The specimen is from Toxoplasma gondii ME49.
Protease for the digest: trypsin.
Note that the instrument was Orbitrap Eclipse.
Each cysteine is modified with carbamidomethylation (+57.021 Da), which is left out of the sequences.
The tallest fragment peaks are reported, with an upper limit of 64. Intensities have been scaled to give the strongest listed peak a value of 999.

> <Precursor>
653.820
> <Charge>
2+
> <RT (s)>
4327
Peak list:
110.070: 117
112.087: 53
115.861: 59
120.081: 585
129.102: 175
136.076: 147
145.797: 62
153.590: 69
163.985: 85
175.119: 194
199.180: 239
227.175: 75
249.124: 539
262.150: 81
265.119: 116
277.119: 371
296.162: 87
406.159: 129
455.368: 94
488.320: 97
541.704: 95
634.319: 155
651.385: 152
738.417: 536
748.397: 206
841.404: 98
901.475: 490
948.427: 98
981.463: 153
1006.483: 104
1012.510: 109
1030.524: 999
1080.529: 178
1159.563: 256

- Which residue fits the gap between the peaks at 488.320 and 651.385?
  The spacing comes out at 163.065. That corresponds to tyrosine (Y), residue mass 163.063.

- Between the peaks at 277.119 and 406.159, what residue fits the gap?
  They sit 129.040 apart, and that matches glutamate (E) (residue mass 129.043).

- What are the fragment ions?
  - 112.087: immonium R-NH3
- 120.081: immonium F
- 136.076: immonium Y
- 175.119: y1
- 199.180: int. LL-CO
- 227.175: int. LL
- 249.124: a2
- 262.150: y2
- 277.119: b2
- 406.159: b3
- 488.320: y4
- 651.385: y5
- 738.417: y6
- 901.475: y7
- 1012.510: y8-H2O
- 1030.524: y8
- 1159.563: y9

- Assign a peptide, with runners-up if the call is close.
  FEEYSYLLSR 99%

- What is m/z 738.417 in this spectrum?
  Peak at m/z 738.417, assigned y6: the last 6 residues (SYLLSR), charge 1+.

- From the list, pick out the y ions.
  y1, y2, y4, y5, y6, y7, y8 and y9.

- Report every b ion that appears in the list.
  b2 and b3.